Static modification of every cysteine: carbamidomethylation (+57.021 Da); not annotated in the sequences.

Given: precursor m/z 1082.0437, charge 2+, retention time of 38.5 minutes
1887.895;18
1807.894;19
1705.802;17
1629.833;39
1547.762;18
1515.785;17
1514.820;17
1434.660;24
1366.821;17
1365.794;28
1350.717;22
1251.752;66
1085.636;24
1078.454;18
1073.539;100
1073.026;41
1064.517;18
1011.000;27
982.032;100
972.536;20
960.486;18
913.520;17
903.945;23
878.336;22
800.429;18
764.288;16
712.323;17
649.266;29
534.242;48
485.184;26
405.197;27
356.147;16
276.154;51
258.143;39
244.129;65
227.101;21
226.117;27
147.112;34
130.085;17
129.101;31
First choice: AATITGTLSRISLNDDEEEK
Assignment confidence: 99%
Molecular formula: C89H151N25O37
Calculated mass: 2162.0703 Da
Stretches of unproven order: G6-T7, S9-R10, S12-L13
Annotation:
147.112 → y1
276.154 → y2
405.197 → y3
534.242 → y4
649.266 → y5
764.288 → y6
878.336 → y7
1078.454 → y9
1434.660 → y12
1547.762 → y13
1705.802 → y15
903.945 → y16²⁺
960.486 → y17²⁺
1011.000 → y18²⁺
244.129 → b3
972.536 → b10
1085.636 → b11
1514.820 → b15
1629.833 → b16
1887.895 → b18
129.101 → y1-H2O
130.085 → y1-NH3
258.143 → y2-H2O
226.117 → b3-H2O
1073.026 → precursor-H2O²⁺
1073.539 → precursor-NH3²⁺

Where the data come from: Recorded for this sample: run type: standard. MS2 fragmentation method: HCD. The peptides are synthetic standards.